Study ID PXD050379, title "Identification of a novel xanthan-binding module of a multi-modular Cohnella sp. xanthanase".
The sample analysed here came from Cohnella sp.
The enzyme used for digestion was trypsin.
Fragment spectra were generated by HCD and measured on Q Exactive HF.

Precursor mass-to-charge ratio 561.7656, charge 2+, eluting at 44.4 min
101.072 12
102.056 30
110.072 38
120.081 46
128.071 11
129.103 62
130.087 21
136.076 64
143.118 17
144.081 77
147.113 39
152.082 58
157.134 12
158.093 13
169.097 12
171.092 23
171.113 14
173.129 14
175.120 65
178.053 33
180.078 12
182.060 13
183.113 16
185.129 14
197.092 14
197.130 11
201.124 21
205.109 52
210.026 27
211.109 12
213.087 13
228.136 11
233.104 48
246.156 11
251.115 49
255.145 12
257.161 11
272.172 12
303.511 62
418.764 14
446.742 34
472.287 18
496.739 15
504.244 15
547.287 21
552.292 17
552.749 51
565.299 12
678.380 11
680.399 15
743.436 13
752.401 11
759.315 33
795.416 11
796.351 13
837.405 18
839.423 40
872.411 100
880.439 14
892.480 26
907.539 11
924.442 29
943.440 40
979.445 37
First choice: [Acetyl]-HAIC[Carbamidomethyl]FNYR
Confidence: 85%
Modified residues: acetylation on the N-terminus and carbamidomethylation on C4; Chemical formula: C50H71N15O13S; Precursor error: +8.0 ppm; Cleavages seen: 3 of 7; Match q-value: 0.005; From protein: Gfo/Idh/MocA family oxidoreductase (KB449_19400, A0ABT6TK90); Residues: 119-126; Stretches of unproven order: I3-Y7
Peak identities: 110.072: immonium H, 120.081: immonium F, 136.076: immonium Y, 152.082: a1, 158.093: y1-NH3, 175.120: y1, 180.078: b1, 233.104: b2-H2O, 251.115: b2, 872.411: y6, 943.440: y7